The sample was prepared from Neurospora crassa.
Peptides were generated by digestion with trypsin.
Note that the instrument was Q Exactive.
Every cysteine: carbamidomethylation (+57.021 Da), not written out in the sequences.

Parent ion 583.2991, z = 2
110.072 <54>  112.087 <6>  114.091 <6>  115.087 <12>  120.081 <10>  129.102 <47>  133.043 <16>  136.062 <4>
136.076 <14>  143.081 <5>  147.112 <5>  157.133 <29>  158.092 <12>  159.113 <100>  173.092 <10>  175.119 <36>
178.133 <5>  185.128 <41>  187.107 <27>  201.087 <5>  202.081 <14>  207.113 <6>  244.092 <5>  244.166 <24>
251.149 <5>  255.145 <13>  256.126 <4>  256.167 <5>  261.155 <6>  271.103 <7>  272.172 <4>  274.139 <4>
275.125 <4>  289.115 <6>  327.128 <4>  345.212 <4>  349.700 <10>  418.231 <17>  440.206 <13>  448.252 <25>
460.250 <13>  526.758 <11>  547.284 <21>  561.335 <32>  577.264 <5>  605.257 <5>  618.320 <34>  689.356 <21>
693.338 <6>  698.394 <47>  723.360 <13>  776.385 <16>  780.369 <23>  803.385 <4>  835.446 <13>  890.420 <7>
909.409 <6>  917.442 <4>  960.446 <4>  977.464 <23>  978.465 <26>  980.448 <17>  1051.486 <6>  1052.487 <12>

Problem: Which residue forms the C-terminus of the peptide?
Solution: R, arginine.

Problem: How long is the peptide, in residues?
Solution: 10 residues long.

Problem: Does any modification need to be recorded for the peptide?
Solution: No modification to report.

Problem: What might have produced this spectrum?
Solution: LGCHHITTAR
Probability: 99%

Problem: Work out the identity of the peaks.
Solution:
110.072,immonium H
112.087,immonium R-NH3
133.043,immonium C(cam)
158.092,y1-NH3+
175.119,y1+
274.139,internal-TTA
349.700,y6++
418.231,y7++
448.252,y4+
526.758,y9++
561.335,y5+
577.264,a5+
605.257,b5+
698.394,y6+
835.446,y7+
977.464,y8-H2O+
978.465,y8-NH3+

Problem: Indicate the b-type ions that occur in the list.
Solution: b5.

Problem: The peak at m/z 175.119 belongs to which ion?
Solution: For m/z 175.119, the assignment is y1+: the last residue (R), charge 1+.